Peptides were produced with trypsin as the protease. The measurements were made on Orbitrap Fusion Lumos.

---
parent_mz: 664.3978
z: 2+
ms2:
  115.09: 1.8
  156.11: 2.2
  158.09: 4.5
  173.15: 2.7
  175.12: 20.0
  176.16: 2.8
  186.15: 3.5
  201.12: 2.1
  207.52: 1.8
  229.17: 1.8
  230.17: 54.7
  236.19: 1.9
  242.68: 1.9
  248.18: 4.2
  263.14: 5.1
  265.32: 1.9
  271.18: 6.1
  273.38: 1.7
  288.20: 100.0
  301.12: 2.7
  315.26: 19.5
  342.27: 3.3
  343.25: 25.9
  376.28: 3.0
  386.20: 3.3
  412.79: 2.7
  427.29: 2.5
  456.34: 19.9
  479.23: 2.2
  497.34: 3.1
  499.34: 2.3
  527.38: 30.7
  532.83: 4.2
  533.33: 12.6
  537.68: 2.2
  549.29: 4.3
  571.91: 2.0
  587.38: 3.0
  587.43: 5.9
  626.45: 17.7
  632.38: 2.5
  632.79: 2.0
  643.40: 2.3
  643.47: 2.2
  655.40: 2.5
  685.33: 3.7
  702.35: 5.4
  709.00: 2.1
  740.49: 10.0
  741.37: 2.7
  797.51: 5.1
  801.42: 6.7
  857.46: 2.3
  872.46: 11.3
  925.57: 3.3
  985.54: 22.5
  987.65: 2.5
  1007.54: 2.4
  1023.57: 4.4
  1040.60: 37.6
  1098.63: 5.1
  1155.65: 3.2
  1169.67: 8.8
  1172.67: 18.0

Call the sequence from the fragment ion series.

Taking the precursor at m/z 664.3978 with its charge of 2+, we get a neutral mass of 1326.781 Da.

y series, read from the C-terminus, beginning at water plus a proton (19.018):
y1 175.12: +156.10 = R
y2 288.20: +113.08 = L/I
y ion 702.35: +414.15 = a stretch that the mass alone does not identify
y ion 801.42: +99.07 = V
y ion 872.46: +71.04 = A
y ion 985.54: +113.08 = L/I
Beyond the last y ion, up to the whole peptide (MH+): 342.25 = L/I with the terminal +229.16

b series, read from the N-terminus, beginning at a proton (1.007):
b1 343.25: +342.24 = L/I with the terminal +229.16
b2 456.34: +113.09 = L/I
b3 527.38: +71.04 = A
b4 626.45: +99.07 = V
b5 740.49: +114.04 = N
b6 797.51: +57.02 = G
b7 925.57: +128.06 = Q
b8 1040.60: +115.03 = D
Delta (MH+ - H2O - last b): 269.18 = a gap that may be L/I + R (this step gives no order)

Matched peptide: [+229.1629]-ILAVNGQDIR. Calculated mass: 1326.782 Da. Caveat: nothing in these steps tells L from I.

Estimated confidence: 0.99
Labelled peaks: 158.09 is y1-NH3, 175.12 is y1, 230.17 is whole tag, 271.18 is y2-NH3, 288.20 is y2, 301.12 is internal GQD, 315.26 is a1, 343.25 is b1, 386.20 is y3-NH3, 456.34 is b2, 527.38 is b3, 626.45 is b4, 655.40 is precursor-H2O^2, 685.33 is y6-NH3, 702.35 is y6, 740.49 is b5, 797.51 is b6, 801.42 is y7, 872.46 is y8, 925.57 is b7, 985.54 is y9, 1023.57 is b8-NH3, 1040.60 is b8